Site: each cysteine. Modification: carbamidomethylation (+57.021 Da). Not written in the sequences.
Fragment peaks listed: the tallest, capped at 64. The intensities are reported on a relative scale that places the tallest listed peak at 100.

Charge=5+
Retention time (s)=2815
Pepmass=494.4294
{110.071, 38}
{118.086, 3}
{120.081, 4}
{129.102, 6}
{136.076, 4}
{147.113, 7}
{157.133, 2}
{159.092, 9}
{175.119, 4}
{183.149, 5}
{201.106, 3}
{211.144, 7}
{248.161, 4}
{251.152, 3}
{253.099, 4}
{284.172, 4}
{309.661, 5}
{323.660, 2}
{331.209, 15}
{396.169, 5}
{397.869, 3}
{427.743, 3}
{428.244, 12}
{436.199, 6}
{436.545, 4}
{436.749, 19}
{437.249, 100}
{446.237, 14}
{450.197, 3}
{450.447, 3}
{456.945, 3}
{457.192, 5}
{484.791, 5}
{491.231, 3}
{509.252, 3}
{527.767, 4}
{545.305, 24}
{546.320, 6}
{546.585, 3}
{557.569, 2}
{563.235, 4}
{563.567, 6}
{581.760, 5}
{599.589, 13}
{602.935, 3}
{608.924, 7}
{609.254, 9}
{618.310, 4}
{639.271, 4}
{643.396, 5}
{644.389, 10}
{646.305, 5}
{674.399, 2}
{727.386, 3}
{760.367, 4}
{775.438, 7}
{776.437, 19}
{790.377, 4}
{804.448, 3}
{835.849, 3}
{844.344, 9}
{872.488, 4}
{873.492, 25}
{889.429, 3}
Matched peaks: immonium H = 110.071, immonium F = 120.081, immonium W = 159.092, y1 = 175.119, b5++ = 323.660, y3 = 331.209, b3 = 396.169, y11+++ = 397.869, b7-H2O++ = 436.199, y4 = 446.237, b4 = 509.252, y10++ = 527.767, y5 = 545.305, b15+++ = 563.235, b15+++ M+1 = 563.567, b10++ = 581.760, b16+++ = 608.924, b16+++ M+1 = 609.254, b11++ = 639.271, b5 = 646.305, b15-NH3++ = 835.849, b15++ = 844.344
Sequence: (pyro)-QFHLHWGSADDHGSEHVVDGVR (very strong, 99%)
Mods: cyclisation to pyroglutamate on the N-terminus
Chemical formula: C108H150N34O34
Calculated monoisotopic mass: 2467.1054 Da
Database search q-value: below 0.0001
Taxon: Mus musculus
Order taken from the database: Q1-H3, W6-D10, G13-E15, G20-V21

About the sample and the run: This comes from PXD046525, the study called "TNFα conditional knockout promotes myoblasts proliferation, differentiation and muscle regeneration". Derived from Mus musculus. The sample: material: primary myoblasts; genotype: floxed control (Tnf flox); time: 2 days differentiation; extract: cytoplasmic protein fraction. Proteins were proteolysed with trypsin. Fragmentation: HCD; instrument: Orbitrap Exploris 480.